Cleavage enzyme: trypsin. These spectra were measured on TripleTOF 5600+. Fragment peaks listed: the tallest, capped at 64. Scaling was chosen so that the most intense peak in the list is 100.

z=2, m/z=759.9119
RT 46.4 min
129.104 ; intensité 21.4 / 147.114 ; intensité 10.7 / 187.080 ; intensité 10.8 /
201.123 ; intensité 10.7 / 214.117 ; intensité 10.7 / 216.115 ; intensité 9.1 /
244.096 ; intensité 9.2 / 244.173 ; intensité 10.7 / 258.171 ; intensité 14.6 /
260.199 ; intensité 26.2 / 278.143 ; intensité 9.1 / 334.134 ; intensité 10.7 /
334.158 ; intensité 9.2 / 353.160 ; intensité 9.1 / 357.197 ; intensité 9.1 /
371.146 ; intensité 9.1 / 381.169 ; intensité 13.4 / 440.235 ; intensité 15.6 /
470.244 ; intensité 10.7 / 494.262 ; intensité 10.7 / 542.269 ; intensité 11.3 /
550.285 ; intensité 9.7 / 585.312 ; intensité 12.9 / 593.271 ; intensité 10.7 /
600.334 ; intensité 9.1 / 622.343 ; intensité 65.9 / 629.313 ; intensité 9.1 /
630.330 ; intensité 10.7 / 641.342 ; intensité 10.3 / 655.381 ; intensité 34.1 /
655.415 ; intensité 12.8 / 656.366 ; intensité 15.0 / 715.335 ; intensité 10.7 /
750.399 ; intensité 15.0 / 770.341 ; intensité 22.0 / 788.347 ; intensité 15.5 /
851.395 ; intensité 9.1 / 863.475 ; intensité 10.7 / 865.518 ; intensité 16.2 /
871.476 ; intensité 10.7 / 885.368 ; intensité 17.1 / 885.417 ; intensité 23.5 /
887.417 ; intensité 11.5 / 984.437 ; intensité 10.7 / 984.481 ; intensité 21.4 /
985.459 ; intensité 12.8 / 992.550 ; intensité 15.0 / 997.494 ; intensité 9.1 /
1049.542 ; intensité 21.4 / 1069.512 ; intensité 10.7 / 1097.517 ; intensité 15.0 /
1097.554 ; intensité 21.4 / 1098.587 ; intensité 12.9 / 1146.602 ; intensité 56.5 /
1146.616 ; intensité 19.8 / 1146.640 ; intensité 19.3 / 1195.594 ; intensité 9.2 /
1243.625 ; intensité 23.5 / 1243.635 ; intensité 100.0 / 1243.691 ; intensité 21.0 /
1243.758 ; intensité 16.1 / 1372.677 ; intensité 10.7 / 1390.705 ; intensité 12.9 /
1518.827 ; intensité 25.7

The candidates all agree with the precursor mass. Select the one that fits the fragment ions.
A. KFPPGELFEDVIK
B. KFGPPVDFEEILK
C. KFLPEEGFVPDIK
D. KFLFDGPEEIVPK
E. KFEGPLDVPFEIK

Candidate A: KFPPGELFEDVIK. How many b and y ions match? 11 for A, 7 for B, 6 for C, 4 for D and 6 for E.

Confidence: confident, 99%
Assignments: 147.11: y1, 260.20: y2, 750.40: y6, 863.48: y7, 992.55: y8, 1049.54: y9, 1146.60: y10, 1243.64: y11, 622.34: y11++, 1390.71: y12, 630.33: b11++, 129.10: y1-H2O, 1518.83: precursor, 494.26: int PPGEL